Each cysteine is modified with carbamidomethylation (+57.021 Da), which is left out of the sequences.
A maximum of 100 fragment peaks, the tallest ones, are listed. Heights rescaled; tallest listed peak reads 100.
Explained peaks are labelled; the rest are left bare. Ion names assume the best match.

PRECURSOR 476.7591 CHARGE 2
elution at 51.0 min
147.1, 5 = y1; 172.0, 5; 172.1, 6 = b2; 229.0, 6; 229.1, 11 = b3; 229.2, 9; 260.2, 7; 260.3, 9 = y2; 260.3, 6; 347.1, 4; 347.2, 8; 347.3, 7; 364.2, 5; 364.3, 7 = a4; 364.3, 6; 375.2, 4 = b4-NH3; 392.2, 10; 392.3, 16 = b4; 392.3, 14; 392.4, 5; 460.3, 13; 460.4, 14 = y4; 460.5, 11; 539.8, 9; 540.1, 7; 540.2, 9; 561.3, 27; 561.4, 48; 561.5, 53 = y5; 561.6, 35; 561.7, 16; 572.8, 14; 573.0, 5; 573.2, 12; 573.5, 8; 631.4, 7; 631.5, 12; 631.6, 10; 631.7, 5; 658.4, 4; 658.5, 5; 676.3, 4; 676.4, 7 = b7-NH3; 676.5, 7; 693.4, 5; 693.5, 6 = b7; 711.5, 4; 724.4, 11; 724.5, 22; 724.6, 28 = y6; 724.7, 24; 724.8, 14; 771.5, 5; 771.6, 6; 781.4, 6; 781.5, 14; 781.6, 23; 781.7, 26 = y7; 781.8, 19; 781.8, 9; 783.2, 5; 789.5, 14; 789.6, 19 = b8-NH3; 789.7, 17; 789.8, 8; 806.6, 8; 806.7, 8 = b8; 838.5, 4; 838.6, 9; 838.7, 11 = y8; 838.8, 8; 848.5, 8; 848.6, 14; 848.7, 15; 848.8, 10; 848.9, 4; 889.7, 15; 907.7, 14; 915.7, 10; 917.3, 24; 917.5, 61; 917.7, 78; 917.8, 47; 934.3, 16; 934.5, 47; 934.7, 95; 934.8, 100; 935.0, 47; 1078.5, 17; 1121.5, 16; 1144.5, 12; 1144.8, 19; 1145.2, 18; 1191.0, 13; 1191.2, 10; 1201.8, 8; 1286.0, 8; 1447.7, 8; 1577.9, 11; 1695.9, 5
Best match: NGGYTSILK, 0.90
PTMs: none; Chemical formula: C42H69N11O14; Theoretical neutral mass: 951.5025 Da; Precursor error: +1.2 ppm; Order not shown by the fragments: S6-I7

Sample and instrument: Organisms in this study: Mycoplasmoides genitalium G37 and Mycoplasma mycoides subsp. capri str. GM12. Sample conditions: strain: JCVI-Syn3A; material: membrane-enriched cell fraction; genotype: synthetic minimal genome; medium: SP4 medium with 3 mg/mL maltose; time: stationary phase; extract: trypsin/Lys-C digest, C18 cleanup. Digestion was done with trypsin. MS instrument: LTQ Orbitrap Velos Pro. Fragment tolerance: 0.5 m/z.